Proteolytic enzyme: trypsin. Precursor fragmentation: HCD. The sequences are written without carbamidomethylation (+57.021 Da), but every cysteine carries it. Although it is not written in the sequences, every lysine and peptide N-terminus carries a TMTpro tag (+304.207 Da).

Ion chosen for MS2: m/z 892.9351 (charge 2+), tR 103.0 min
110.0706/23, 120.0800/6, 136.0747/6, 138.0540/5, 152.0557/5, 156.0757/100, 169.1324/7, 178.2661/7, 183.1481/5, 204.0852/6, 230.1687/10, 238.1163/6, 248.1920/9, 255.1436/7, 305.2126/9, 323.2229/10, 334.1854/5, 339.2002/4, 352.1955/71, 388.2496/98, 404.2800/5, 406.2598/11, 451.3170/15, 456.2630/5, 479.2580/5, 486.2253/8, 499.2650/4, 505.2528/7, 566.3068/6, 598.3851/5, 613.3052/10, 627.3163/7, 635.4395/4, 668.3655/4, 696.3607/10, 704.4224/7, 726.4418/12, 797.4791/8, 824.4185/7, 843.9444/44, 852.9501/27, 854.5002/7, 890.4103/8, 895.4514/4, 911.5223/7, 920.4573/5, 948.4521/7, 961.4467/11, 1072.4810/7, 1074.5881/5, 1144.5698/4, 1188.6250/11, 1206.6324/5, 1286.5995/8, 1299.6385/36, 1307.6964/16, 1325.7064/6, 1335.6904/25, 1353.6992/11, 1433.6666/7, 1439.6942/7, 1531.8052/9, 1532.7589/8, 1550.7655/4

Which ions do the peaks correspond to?
y1 +H: 156.0757
y2 +V: 255.1436
y3 +P: 352.1955
y4 +F: 499.2650
y6 +GG: 613.3052
y9 +GGY: 890.4103
y10 +A: 961.4467
y13 +PIQ: 1299.6385
b1 +T(ph): 486.2253
b3 +PI: 696.3607
b4 +Q: 824.4185
b5 +A: 895.4514
b10: 1286.5995
b11 +F: 1433.6666
y3-H2O: 334.1854
y11-NH3: 1072.4810
b3-H3PO4: 598.3851
b4-H3PO4: 726.4418
b5-H3PO4: 797.4791
b6-H3PO4: 854.5002
b7-H3PO4: 911.5223
b8-H3PO4: 1074.5881
b10-H3PO4: 1188.6250
b11-H3PO4: 1335.6904
b13-H3PO4: 1531.8052
a3: 668.3655
p-H3PO4++: 843.9444
internal-PIQ: 339.2002
Imm-H: 110.0706
Imm-F: 120.0800
Imm-Y: 136.0747
whole tag: 305.2126

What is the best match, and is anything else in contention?
T(ph)PIQAGGYGGFPVH - 0.99